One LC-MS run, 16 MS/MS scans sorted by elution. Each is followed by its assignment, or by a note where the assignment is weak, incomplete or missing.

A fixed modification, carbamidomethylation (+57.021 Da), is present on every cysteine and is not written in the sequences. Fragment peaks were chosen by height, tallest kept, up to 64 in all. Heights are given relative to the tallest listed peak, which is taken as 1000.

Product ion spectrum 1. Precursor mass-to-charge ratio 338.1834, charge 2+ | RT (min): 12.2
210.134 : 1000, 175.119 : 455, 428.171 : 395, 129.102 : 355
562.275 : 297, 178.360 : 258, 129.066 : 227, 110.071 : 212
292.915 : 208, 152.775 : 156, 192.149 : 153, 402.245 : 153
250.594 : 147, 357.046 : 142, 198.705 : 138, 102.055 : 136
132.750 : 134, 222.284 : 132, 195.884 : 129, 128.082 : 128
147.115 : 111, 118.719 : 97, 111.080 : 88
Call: no reliable match

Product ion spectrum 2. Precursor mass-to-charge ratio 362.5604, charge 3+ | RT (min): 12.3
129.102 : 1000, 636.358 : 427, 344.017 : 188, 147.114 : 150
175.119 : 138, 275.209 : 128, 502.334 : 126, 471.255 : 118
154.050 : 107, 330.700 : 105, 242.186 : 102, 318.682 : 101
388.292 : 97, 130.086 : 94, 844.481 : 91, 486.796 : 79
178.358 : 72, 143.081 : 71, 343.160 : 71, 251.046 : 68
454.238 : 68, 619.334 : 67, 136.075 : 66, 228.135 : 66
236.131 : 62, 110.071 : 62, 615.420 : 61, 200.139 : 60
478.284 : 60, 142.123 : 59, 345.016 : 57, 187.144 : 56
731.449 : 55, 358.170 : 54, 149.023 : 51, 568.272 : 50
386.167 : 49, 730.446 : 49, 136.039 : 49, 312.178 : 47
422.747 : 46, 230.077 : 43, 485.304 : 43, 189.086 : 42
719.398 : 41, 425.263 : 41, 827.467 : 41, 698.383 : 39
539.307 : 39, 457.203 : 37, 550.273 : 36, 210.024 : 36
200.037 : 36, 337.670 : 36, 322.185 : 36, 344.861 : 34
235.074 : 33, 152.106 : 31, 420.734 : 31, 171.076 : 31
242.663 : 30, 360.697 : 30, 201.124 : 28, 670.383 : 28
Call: GSNLVLNLKK
Match confidence: fairly high
Annotation:
y1	147.114
y2	275.209
y3	388.292
y4	502.334
y5	615.420
b5	471.255
b7	698.383
y1-H2O	129.102
y1-NH3	130.086
y4-NH3	485.304
b5-NH3	454.238

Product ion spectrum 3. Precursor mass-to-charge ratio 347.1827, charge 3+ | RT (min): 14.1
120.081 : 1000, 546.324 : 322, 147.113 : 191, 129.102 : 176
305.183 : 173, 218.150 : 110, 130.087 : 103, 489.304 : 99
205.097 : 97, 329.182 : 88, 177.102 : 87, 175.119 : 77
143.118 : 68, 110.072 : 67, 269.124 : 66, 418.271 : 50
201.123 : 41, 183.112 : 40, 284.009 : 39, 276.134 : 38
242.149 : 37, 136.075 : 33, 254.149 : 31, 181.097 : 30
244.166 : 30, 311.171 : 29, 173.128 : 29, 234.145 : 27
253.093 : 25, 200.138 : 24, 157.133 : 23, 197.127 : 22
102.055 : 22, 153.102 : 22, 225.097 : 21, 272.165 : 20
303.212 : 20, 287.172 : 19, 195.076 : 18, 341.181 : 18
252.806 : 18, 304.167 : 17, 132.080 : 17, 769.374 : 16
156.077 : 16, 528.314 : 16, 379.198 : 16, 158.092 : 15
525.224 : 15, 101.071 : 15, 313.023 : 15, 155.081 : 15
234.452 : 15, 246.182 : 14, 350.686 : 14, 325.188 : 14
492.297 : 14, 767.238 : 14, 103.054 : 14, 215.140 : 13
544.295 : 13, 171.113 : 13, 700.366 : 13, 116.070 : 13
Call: none found

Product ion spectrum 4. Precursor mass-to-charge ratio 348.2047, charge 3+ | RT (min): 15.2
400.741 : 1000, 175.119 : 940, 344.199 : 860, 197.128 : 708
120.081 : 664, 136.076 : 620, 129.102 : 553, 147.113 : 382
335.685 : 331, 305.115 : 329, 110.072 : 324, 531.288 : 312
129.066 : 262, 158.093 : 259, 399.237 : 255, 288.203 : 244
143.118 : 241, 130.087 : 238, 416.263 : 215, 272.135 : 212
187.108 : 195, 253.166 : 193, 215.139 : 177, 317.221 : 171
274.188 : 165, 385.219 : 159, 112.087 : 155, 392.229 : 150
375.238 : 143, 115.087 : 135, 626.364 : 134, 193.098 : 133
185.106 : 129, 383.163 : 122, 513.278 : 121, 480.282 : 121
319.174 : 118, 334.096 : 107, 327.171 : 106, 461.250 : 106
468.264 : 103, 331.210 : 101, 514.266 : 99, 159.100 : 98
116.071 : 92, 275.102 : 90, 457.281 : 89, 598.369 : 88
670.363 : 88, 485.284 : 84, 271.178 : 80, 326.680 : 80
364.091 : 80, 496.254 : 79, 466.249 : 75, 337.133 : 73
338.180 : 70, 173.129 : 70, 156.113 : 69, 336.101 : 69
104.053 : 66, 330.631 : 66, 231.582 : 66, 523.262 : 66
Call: EILRDQLR
Match confidence: fairly high
Annotation:
y1	175.119
y2	288.203
y3	416.263
y4	531.288
y5^2	344.199
y6^2	400.741
y7^2	457.281
y1-NH3	158.093
y2-NH3	271.178
y3-NH3	399.237
y4-H2O	513.278
y4-NH3	514.266
y5-NH3	670.363
y5-NH3^2	335.685
y6-NH3^2	392.229
a2	215.139
internal LRD	385.219
imm(R-NH3)	112.087

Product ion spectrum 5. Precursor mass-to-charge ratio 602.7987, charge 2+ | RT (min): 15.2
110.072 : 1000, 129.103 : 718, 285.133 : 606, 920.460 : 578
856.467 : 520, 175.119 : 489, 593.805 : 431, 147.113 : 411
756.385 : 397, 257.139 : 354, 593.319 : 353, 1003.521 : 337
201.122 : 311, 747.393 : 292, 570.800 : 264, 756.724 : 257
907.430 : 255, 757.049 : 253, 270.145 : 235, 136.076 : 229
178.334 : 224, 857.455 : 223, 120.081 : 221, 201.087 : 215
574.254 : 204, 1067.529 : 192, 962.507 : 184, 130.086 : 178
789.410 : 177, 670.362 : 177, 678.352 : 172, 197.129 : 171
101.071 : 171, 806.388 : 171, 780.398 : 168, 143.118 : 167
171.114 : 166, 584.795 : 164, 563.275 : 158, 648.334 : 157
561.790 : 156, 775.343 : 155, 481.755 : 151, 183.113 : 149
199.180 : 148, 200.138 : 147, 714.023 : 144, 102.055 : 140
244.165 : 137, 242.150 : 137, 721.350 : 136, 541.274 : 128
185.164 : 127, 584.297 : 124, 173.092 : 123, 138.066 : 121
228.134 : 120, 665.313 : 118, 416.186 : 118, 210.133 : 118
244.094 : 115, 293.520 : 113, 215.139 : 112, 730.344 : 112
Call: HFSVNAM(+15.99)INR
Match confidence: low
Annotation:
y1	175.119
y8	920.460
y9	1067.529
b2	285.133
y6-CH4SO	670.362
y8-CH4SO	856.467
a2	257.139
prec-CH4SO^2	570.800
prec-H2O^2	593.805
imm(H)	110.072
imm(F)	120.081

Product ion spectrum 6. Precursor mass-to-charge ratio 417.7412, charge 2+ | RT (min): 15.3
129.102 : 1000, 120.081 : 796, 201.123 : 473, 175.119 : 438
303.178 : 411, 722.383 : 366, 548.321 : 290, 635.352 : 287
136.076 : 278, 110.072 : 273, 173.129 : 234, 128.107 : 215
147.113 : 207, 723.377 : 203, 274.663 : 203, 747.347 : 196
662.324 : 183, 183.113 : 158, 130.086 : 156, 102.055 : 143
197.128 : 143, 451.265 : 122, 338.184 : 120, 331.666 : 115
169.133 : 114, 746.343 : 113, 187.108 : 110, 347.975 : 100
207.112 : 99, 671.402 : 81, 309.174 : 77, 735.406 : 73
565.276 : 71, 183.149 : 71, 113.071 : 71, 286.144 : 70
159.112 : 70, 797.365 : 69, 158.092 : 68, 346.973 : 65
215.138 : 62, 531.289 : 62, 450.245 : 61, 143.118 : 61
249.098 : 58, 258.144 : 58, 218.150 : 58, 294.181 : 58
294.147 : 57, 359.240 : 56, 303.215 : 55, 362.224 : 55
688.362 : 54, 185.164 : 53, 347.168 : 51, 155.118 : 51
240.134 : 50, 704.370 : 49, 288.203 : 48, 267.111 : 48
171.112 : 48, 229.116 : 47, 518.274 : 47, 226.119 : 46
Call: VSIQLM(+15.99)K
Match confidence: low
Annotation:
y1	147.113
y2	294.147
y6	735.406
b2	187.108
b6	688.362
y1-H2O	129.102
y1-NH3	130.086
a2	159.112

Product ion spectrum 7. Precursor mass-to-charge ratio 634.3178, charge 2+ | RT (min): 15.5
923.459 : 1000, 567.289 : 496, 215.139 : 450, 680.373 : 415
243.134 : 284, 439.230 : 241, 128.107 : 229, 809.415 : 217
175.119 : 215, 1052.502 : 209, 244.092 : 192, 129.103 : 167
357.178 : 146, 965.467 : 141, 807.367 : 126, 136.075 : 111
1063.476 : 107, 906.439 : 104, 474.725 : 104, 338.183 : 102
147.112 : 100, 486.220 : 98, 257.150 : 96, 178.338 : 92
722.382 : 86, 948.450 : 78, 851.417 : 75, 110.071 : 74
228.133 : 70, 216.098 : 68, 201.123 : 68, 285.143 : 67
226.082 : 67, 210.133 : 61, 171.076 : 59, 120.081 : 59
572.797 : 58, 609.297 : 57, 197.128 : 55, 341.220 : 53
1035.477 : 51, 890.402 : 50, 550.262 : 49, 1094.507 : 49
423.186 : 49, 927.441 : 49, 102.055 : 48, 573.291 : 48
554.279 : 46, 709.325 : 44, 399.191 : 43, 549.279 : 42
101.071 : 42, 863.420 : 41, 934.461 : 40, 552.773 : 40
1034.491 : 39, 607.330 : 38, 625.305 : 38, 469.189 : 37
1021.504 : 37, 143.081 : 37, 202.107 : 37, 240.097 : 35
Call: EKSLNEQTYR
Match confidence: medium
Annotation:
y1	175.119
y2	338.183
y3	439.230
y4	567.289
y7	923.459
y4-H2O	549.279
y4-NH3	550.262
y7-NH3	906.439
a1	102.055
internal LNE	357.178
imm(Q)	101.071
imm(Y)	136.075

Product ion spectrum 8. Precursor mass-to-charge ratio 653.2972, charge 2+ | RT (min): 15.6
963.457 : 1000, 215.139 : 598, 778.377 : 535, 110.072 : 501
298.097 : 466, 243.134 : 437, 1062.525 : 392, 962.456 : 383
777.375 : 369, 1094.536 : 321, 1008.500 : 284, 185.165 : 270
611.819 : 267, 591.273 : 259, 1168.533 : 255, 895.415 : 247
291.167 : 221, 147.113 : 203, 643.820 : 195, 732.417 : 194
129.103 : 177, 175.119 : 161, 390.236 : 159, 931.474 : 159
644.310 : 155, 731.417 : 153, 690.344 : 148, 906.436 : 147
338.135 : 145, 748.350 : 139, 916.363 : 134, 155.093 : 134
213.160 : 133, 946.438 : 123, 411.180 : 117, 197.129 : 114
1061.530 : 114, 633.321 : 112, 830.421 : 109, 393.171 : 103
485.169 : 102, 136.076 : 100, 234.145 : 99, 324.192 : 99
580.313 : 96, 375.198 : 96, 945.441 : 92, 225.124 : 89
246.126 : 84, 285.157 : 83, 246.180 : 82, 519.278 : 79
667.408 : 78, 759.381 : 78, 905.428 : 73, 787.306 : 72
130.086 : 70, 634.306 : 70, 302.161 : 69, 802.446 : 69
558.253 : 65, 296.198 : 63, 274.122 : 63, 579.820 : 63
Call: unidentified

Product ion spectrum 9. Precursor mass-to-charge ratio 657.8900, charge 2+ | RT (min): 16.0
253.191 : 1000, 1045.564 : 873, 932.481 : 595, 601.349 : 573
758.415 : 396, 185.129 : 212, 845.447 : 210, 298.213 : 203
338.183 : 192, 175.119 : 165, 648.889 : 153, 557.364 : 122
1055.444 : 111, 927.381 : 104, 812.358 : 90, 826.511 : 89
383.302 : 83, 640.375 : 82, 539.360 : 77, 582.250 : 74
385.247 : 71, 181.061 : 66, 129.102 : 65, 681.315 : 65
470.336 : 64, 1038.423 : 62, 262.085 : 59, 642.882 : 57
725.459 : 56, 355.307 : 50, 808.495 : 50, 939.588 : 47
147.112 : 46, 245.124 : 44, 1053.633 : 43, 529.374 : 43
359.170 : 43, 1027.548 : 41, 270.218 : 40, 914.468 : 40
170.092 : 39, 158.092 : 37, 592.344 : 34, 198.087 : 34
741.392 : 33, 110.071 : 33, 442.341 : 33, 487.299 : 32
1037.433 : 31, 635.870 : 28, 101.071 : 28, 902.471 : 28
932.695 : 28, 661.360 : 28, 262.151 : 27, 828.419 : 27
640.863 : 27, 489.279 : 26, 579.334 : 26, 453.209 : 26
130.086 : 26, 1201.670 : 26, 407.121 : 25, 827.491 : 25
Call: unidentified

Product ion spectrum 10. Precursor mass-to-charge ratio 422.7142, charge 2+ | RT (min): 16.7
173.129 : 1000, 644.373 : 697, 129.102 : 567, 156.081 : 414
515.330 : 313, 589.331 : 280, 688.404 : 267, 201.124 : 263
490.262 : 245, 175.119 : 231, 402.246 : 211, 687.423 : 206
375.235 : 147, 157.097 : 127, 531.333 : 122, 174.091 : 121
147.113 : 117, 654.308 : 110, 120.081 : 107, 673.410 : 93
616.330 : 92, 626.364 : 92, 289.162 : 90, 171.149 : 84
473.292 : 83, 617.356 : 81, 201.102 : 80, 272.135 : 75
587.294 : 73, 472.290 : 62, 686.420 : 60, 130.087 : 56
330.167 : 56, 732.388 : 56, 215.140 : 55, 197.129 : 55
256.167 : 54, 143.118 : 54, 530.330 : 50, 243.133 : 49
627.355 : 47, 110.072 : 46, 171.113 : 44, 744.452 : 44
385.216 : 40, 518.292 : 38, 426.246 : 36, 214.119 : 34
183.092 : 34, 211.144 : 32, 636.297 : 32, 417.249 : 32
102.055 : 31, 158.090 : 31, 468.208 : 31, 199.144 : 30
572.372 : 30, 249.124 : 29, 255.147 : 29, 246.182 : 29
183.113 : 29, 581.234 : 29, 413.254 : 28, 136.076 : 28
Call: no reliable match

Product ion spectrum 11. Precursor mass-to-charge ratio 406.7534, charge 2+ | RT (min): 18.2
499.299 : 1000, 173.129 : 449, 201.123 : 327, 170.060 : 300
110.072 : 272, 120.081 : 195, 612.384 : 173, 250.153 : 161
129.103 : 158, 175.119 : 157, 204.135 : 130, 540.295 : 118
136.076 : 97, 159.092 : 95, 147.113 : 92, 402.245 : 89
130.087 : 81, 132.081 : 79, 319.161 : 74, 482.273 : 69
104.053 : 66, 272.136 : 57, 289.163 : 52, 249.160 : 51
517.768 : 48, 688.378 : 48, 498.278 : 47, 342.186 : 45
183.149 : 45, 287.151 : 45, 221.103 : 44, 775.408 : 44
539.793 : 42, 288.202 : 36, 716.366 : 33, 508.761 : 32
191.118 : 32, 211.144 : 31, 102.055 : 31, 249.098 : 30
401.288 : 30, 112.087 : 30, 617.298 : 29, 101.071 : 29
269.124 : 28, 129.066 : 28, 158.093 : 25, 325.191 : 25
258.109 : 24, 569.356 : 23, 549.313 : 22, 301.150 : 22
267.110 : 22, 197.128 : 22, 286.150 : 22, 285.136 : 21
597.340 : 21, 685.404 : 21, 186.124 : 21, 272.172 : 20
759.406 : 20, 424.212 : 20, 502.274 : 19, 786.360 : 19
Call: SLIPLNR
Match confidence: fairly high
Annotation:
y1	175.119
y2	289.163
y3	402.245
y4	499.299
y4^2	250.153
y5	612.384
b2	201.123
y1-NH3	158.093
y2-NH3	272.136
y4-NH3	482.273
a2	173.129
internal IP-CO	183.149
internal IP	211.144
imm(R-NH3)	112.087

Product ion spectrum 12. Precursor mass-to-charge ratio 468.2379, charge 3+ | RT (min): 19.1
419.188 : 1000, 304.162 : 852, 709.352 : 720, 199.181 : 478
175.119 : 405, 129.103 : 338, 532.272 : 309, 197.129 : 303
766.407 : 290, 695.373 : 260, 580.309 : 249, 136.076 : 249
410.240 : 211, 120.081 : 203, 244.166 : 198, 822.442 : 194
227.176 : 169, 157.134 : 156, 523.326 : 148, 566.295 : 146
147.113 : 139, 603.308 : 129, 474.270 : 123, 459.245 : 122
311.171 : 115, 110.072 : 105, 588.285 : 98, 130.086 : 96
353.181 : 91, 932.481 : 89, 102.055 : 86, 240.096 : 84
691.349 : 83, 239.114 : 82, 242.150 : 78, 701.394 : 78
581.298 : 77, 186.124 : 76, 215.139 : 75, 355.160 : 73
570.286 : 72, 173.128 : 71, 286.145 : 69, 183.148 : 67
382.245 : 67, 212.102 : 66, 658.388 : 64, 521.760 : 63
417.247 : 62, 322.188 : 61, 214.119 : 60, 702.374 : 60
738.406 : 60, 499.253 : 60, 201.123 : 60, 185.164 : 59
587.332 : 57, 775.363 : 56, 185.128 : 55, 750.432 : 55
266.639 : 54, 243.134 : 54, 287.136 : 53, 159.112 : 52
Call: unknown

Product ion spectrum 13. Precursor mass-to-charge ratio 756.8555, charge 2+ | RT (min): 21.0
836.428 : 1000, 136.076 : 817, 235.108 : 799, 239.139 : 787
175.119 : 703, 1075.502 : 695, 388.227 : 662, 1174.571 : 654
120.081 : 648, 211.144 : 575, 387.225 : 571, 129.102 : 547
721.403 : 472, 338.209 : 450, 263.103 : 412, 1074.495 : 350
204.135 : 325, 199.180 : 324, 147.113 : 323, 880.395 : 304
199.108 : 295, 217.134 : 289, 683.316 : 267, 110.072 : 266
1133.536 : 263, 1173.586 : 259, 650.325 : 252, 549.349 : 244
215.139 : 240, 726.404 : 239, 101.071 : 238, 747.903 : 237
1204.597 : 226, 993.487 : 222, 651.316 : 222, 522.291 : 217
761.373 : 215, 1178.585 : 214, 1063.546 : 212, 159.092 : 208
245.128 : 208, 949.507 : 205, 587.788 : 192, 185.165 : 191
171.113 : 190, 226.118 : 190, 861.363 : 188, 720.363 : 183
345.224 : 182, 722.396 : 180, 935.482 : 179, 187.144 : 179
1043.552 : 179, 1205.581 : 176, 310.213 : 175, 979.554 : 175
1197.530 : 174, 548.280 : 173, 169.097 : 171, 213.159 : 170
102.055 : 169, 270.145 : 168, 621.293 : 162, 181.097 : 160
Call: unidentified

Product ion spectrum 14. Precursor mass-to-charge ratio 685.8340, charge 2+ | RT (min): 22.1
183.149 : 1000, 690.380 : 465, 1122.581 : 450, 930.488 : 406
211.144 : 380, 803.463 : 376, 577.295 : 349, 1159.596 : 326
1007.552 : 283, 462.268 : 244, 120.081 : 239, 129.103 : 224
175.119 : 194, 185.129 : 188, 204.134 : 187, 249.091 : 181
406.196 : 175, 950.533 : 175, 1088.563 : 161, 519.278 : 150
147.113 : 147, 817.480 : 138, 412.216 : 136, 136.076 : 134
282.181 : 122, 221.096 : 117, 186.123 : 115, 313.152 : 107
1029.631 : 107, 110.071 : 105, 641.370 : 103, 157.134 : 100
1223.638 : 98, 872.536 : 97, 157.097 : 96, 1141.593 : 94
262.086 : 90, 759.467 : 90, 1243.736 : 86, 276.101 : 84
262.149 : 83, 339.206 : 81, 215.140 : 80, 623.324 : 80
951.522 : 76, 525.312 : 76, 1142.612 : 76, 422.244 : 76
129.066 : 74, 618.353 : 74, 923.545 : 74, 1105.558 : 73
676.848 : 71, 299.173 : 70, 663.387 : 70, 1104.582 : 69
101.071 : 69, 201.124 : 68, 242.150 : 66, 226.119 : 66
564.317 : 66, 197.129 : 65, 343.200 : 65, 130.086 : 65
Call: no reliable match
A peptide near this m/z would explain some peaks: M(+15.99)TNGFLIDSISR [z=2] - y1 175.119, b2 249.091, y2 262.149, y4 462.268, y5 577.295, y6 690.380, y7 803.463, y8 950.533, y9 1007.552

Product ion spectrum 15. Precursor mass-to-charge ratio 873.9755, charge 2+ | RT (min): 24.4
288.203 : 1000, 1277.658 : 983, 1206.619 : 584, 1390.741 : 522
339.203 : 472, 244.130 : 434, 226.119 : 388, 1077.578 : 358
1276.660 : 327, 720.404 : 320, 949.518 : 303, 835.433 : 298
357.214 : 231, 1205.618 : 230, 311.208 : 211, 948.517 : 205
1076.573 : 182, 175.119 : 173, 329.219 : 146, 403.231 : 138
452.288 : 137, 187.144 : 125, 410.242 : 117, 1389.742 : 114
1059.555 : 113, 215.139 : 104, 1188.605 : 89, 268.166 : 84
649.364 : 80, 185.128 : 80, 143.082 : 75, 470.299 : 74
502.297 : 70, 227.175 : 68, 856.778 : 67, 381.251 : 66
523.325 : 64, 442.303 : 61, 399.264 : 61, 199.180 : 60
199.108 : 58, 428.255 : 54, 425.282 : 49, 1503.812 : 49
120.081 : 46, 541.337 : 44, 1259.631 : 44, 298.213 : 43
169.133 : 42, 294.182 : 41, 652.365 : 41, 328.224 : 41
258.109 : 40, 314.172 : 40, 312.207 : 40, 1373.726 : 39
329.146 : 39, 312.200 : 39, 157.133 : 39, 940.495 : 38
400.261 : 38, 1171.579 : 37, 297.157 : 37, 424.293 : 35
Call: AATILAEQLDAFVDLR as its M+1 isotope
Match confidence: fairly high
Annotation:
y1	175.119
y2	288.203
y3	403.231
y4	502.297
y5	649.364
y6	720.404
y7	835.433
y8	948.517
y9	1076.573
y10	1205.618
y11	1276.660
y12	1389.742
b2	143.082
b3	244.130
b4	357.214
b5	470.299
b6	541.337
y9-NH3	1059.555
y11-NH3	1259.631
b3-H2O	226.119
b4-H2O	339.203
b5-H2O	452.288
b6-H2O	523.325
b7-H2O	652.365
a4	329.219
a5	442.303
internal LA-CO	157.133
internal LA	185.128
internal TI-CO	187.144
internal IL-CO	199.180
internal TI	215.139
internal IL	227.175
internal EQ	258.109
internal ILA	298.213
internal LAE	314.172
internal TIL	328.224
internal AEQ	329.146
internal ATIL	399.264
imm(F)	120.081
y8 isotope	949.518
y9 isotope	1077.578
y10 isotope	1206.619
y11 isotope	1277.658
y12 isotope	1390.741

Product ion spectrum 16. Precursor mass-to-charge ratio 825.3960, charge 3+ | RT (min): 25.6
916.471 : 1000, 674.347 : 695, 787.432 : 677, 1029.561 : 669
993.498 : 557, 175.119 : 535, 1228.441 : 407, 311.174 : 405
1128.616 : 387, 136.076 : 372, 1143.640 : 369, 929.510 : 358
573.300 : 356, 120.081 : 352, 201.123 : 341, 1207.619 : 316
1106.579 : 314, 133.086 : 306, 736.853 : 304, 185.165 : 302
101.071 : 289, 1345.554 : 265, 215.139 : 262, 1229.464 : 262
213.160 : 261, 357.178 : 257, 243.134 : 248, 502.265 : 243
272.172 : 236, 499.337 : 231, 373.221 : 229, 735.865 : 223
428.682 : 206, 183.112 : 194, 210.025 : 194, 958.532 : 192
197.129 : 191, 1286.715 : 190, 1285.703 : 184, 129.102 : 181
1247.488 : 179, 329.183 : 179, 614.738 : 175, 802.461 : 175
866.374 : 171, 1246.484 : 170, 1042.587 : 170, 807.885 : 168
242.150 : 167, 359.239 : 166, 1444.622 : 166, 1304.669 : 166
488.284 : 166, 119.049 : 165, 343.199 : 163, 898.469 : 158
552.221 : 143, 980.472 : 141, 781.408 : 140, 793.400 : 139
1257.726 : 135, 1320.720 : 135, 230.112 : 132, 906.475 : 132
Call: no confident match
A peptide near this m/z would explain some peaks: HSIMENQM(+15.99)DGSVVLEITAETPR [z=3] - y1 175.119, y2 272.172, y3 373.221, y4 502.265, y5 573.300, y6 674.347, y7 787.432, y8 916.471, y9 1029.561, b11 1246.484, b12 1345.554, b13 1444.622

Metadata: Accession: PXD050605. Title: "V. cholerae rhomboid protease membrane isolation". Sample species: Vibrio cholerae O1 biovar El Tor str. N16961. Membrane fractions of Vibrio cholerae wild type, a glpG deletion mutant and an rssP insertion mutant were compared by label-free proteomics. The aim was to find proteins that need the rhomboid proteases GlpG or RssP for membrane localization. Recorded for this sample: strain: N16961; material: membrane fraction; fraction: gel band 10. The digest was prepared with trypsin. Source instrument: Orbitrap Fusion Lumos.